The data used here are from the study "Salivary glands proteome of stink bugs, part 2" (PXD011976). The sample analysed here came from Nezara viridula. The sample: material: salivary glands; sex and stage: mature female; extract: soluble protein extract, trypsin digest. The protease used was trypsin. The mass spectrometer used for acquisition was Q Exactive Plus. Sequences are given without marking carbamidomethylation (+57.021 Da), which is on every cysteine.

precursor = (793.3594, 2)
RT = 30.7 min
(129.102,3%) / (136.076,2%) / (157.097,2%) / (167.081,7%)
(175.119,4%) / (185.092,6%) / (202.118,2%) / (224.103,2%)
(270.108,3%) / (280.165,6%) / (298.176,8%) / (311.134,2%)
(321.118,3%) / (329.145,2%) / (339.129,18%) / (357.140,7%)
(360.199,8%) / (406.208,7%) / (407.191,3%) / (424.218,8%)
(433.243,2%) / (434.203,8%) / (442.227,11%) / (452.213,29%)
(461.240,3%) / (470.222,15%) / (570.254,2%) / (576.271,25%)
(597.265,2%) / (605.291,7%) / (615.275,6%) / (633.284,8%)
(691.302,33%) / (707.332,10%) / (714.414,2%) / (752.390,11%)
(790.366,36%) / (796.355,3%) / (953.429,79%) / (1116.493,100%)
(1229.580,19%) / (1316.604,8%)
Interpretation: N(+0.98)GPSLYYVDSEGQR, 99%
Modifications: deamidation on N1 | Elemental formula: C68H100N18O26 | Monoisotopic mass: 1584.7056 Da | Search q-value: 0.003 | Observed mass: 1584.704 Da | Order taken from the database: N1-G2, S10-E11, G12-Q13
Explained peaks:
  175.12 y1 +R
  360.20 y3 +GQ
  576.27 y5 +SE
  691.30 y6 +D
  790.37 y7 +V
  953.43 y8 +Y
  1116.49 y9 +Y
  1229.58 y10 +L
  1316.60 y11 +S
  707.33 y12^2 +P
  270.11 b3 +N(+0.98)GP
  357.14 b4 +S
  470.22 b5 +L
  633.28 b6 +Y
  796.36 b7 +Y
  339.13 b4-H2O
  452.21 b5-H2O
  615.28 b6-H2O
  329.15 a4
  442.23 a5
  605.29 a6
  157.10 PS-CO internal
  167.08 PS-H2O internal
  185.09 PS internal
  280.17 PSL-H2O internal
  298.18 PSL internal
  461.24 PSLY internal
  136.08 imm. Y